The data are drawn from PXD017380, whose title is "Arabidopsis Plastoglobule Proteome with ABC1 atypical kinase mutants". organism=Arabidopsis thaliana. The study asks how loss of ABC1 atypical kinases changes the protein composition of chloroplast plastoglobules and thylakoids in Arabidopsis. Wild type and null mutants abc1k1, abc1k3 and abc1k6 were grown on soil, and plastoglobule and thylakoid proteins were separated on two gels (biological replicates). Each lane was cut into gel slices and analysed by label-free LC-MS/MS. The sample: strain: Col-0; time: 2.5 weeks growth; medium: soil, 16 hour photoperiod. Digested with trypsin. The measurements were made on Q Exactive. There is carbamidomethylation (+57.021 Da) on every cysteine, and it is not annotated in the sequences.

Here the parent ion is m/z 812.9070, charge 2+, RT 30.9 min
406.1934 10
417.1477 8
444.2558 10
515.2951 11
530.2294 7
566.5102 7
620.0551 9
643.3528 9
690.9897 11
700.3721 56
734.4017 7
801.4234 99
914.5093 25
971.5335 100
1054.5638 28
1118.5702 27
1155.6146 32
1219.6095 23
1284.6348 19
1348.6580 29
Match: YLETM[Oxidation]GLTGQATAPR
Certainty: 99%
Modified residues: oxidation on M5 | Molecular formula: C69H113N19O24S | Explained intensity: 87% | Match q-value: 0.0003 | Precursor neutral mass: 1623.799 Da
Peak annotations: 406.1934: b(3) | 444.2558: y(4) | 515.2951: y(5) | 643.3528: y(6) | 700.3721: y(7) | 801.4234: y(8) | 914.5093: y(9) | 971.5335: y(10) | 1054.5638: y(11)-CH4SO | 1118.5702: y(11) | 1155.6146: y(12)-CH4SO | 1219.6095: y(12) | 1348.6580: y(13)